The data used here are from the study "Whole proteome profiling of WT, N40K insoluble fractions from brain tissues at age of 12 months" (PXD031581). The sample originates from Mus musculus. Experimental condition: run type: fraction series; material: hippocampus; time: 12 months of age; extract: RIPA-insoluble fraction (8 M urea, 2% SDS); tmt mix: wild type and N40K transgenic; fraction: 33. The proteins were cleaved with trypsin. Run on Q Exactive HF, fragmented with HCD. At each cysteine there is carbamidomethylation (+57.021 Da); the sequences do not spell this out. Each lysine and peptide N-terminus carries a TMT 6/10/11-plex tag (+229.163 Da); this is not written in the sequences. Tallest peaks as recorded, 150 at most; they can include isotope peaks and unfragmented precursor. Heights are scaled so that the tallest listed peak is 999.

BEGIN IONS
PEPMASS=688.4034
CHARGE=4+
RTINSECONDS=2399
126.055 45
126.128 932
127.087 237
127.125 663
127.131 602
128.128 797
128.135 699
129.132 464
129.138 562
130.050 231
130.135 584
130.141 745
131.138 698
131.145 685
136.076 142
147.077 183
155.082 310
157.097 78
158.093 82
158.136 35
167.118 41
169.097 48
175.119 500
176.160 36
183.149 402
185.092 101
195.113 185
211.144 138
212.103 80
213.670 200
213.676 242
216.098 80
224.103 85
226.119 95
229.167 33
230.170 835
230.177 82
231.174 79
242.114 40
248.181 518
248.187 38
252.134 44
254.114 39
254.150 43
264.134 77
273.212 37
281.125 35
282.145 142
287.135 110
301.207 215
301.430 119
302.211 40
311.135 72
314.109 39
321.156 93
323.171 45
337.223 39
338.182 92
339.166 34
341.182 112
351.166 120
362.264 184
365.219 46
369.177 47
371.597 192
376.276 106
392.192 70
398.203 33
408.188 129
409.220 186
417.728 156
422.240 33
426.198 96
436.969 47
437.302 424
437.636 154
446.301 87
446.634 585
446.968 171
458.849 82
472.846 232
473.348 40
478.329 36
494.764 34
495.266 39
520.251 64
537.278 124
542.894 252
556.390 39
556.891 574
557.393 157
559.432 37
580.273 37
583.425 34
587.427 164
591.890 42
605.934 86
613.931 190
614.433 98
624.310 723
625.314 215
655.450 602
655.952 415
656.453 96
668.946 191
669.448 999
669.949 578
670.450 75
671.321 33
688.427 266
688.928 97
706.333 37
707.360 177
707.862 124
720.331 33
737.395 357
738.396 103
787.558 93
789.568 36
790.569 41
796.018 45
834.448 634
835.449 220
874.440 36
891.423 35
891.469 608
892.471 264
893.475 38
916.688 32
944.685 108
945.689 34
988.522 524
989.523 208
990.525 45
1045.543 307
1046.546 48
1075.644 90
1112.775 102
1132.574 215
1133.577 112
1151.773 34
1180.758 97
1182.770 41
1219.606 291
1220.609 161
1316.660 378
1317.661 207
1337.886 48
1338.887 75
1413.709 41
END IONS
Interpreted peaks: 175.119 y1 | 338.182 y2 | 409.220 y3 | 537.278 y4 | 624.310 y5 | 737.395 y6 | 834.448 y7 | 417.728 y7^2+ | 891.469 y8 | 988.522 y9 | 494.764 y9^2+ | 1045.543 y10 | 1132.574 y11 | 1219.606 y12 | 1316.660 y13 | 1413.709 y14 | 707.360 y14^2+ | 587.427 b1 | 944.685 b2 | 472.846 b2^2+ | 1112.775 b4 | 556.891 b4^2+ | 371.597 b4^3+ | 1337.886 b6 | 669.448 b6^2+ | 446.634 b6^3+ | 158.093 y1-NH3 | 321.156 y2-NH3 | 392.192 y3-NH3 | 520.251 y4-NH3 | 874.440 y8-NH3 | 559.432 a1 | 916.688 a2 | 127.087 internal-GP-CO | 155.082 internal-GP | 157.097 internal-PS-CO | 167.118 internal-PP-CO | 169.097 internal-PA | 183.149 internal-PL-CO | 185.092 internal-PS | 195.113 internal-PP | 211.144 internal-PL | 212.103 internal-GPG | 216.098 internal-SQ | 224.103 internal-SGP-H2O | 226.119 internal-PQ | 242.114 internal-SGP | 252.134 internal-PGP | 264.134 internal-PPS-H2O | 282.145 internal-PPS | 287.135 internal-SQA | 323.171 internal-PQP | 365.219 internal-PGPL | 369.177 internal-PPSS | 426.198 internal-PPSSG | 136.076 Imm-Y | 230.170 cleaved tag | 126.128 reporter ion | 127.125 reporter ion | 127.131 reporter ion | 128.128 reporter ion | 128.135 reporter ion | 129.132 reporter ion | 129.138 reporter ion | 130.135 reporter ion | 130.141 reporter ion | 131.138 reporter ion | 131.145 reporter ion | 231.174 cleaved tag iso1 | 446.968 b6^3+ iso1 | 473.348 b2^2+ iso1 | 495.266 y9^2+ iso1 | 557.393 b4^2+ iso1 | 625.314 y5 iso1 | 669.949 b6^2+ iso1 | 670.450 b6^2+ iso2 | 707.862 y14^2+ iso1 | 738.396 y6 iso1 | 835.449 y7 iso1 | 892.471 y8 iso1 | 893.475 y8 iso2 | 945.689 b2 iso1 | 989.523 y9 iso1 | 990.525 y9 iso2 | 1046.546 y10 iso1 | 1133.577 y11 iso1 | 1220.609 y12 iso1 | 1317.661 y13 iso1 | 1338.887 b6 iso1
Call: KKPAPQPPSSGPGPLSQAYR, probability 99%
Chemical formula: C116[13C]12H207N30[15N]3O33; Error: -0.1 ppm; Explained intensity: 77%; Stretches of unproven order: P3-A4, P5-Q6